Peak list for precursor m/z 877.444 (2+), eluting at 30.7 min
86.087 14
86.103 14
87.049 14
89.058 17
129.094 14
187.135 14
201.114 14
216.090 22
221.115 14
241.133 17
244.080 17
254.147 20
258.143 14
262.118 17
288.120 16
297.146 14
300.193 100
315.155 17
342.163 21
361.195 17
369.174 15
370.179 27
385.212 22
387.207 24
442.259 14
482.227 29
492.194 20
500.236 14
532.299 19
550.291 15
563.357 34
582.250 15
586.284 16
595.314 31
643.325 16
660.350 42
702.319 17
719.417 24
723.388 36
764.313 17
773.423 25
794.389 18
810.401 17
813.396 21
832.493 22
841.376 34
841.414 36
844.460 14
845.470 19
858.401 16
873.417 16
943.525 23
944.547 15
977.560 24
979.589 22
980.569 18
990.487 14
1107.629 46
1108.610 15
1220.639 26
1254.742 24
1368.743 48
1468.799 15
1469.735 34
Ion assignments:
387.207  b(3)
563.357  y(4)
873.417  b(7)-NH3
977.560  y(8)
1220.639  y(10)
Candidates:
  WVTFNEIADDFLKR (prob. 0.90)
Calculated mass: 1752.8835 Da | Intensity explained: 9% | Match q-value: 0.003 | Organism: Helicobacter pylori | Precursor neutral mass: 1752.873 Da | Residues the ladder does not order: W1-T3, N5-E6, I7-D10, F11-R14

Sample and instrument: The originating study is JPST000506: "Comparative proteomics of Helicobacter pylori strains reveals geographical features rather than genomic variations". Conditions of this sample: organism: Helicobacter pylori. The enzyme used for digestion was trypsin.